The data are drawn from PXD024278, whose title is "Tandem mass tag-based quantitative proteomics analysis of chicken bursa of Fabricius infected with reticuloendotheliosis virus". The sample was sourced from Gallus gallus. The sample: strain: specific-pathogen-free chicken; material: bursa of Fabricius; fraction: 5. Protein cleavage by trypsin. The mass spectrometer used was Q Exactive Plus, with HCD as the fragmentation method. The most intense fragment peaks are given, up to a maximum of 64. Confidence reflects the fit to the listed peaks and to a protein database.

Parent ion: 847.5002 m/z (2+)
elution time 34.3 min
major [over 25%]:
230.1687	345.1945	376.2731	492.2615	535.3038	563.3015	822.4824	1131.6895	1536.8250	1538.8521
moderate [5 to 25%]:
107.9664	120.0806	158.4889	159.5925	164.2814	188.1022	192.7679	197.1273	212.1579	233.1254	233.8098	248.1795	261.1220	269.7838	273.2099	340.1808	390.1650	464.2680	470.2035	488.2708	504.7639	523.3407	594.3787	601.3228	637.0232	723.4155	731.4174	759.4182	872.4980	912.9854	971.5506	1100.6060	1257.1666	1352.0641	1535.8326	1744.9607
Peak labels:
376.2731: y1
523.3407: y2
594.3787: y3
723.4155: y4
822.4824: y5
1131.6895: y8
345.1945: b1
492.2615: b2
563.3015: b3
759.4182: b5
872.4980: b6
1100.6060: b8
464.2680: a2
535.3038: a3
197.1273: internal PV
120.0806: Imm-F
230.1687: whole tag
Best match: [+229.1629]-DFAPVIVEAFK[+229.1629]
How sure: high
Not ruled out: nothing close
Calculated mass: 1692.9856 Da | Mass error: +0.1 ppm | Matched intensity: 61% | Backbone bonds with an ion: 9 of 10 | Protein match: Regulation of nuclear pre-mRNA domain-containing protein 1A (RPRD1A, Q5ZM30) | Residues: 80-90 | Organism: Gallus gallus | Measured neutral mass: 1692.986 Da